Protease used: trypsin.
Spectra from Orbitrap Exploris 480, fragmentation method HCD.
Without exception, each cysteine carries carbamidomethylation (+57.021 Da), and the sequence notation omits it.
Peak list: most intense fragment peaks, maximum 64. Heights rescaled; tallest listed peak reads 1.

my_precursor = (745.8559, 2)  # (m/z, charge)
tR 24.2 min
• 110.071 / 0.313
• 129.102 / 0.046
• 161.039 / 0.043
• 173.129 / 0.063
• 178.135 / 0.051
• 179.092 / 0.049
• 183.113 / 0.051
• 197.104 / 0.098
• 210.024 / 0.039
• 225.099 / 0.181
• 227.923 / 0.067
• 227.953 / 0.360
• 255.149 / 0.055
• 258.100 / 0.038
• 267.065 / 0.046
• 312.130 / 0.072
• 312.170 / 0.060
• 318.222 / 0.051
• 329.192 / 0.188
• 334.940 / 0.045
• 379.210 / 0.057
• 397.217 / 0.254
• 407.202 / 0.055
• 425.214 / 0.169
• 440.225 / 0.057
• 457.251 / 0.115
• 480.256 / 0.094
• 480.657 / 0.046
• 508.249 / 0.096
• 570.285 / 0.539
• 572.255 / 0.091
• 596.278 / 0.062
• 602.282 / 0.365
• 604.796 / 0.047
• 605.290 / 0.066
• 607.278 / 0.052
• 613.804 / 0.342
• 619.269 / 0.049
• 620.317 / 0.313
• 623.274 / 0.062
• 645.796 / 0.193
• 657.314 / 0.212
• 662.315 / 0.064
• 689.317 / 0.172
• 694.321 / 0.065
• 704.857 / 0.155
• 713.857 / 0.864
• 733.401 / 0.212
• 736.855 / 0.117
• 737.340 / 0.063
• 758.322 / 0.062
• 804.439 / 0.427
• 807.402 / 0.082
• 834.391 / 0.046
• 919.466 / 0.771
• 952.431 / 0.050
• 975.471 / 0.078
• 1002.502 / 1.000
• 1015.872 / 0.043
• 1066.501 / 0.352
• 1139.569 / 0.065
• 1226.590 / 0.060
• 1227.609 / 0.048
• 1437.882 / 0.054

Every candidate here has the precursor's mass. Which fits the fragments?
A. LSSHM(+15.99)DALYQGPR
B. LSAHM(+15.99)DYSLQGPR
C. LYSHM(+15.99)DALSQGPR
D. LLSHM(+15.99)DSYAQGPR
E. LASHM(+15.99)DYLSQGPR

It is A, LSSHM(+15.99)DALYQGPR.

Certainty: 0.99
Peak labels: {"y9-CH4SO": 1002.502, "precursor-CH4SO++": 713.857, "y8": 919.466, "y10-CH4SO++": 570.285, "y7": 804.439, "y10++": 602.282, "y9": 1066.501, "y11-CH4SO++": 613.804, "imm. H": 110.071, "y5": 620.317, "a4": 397.217, "y6": 733.401, "y12-CH4SO++": 657.314, "y11++": 645.796, "y3": 329.192, "int SH": 225.099, "y12++": 689.317, "b4": 425.214, "precursor-H2O++": 736.855, "y4": 457.251, "int SH-CO": 197.104, "b5-CH4SO": 508.249, "b5": 572.255, "b8-CH4SO": 807.402, "int SSH": 312.130, "b7-CH4SO": 694.321, "y10-CH4SO": 1139.569, "precursor-NH3++": 737.340, "a2": 173.129, "b7": 758.322, "y3-NH3": 312.170, "y11-CH4SO": 1226.590, "y4-NH3": 440.225, "y2-NH3": 255.149, "b4-H2O": 407.202, "b2-H2O": 183.113}